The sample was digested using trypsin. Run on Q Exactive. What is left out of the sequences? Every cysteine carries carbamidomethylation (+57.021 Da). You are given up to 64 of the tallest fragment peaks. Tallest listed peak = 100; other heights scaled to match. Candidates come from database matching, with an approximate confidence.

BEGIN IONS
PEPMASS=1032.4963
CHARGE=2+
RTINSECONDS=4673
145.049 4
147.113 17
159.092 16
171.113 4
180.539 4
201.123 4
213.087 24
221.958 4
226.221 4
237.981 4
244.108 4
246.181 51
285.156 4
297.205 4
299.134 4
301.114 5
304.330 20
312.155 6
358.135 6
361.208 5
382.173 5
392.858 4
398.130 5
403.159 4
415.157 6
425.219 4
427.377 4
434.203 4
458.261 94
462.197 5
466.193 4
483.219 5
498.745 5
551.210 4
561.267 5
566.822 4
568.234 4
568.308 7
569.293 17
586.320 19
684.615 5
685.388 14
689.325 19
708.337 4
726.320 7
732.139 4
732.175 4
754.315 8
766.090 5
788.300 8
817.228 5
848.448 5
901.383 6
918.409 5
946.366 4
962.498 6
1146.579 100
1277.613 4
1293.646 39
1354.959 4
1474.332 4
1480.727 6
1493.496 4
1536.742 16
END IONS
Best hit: IGNNEGWFPSNYVQPDVK (prob. 0.99)
Modified residues: none
Molecular formula: C94H134N24O29
Theoretical neutral mass: 2062.9749 Da
Backbone bonds with an ion: 13 of 17
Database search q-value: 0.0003
Neutral mass: 2062.978 Da
Matched peaks: 147.113 y(1), 159.092 imm. W, 171.113 b(2), 213.087 internal PD, 244.108 internal GW, 246.181 y(2), 285.156 b(3), 299.134 internal PSN, 301.114 internal NEG, 312.155 internal PDV, 358.135 internal NNE, 361.208 y(3), 382.173 b(4)-NH3, 415.157 internal GNNE, 458.261 y(4), 462.197 internal PSNY, 561.267 internal PSNYV, 568.234 b(6)-NH3, 568.308 y(5)-H2O, 569.293 y(5)-NH3, 586.320 y(5), 685.388 y(6), 689.325 internal PSNYVQ, 754.315 b(7)-NH3, 848.448 y(7), 901.383 b(8)-NH3, 918.409 b(8), 962.498 y(8), 1146.579 y(10), 1293.646 y(11), 1536.742 y(13)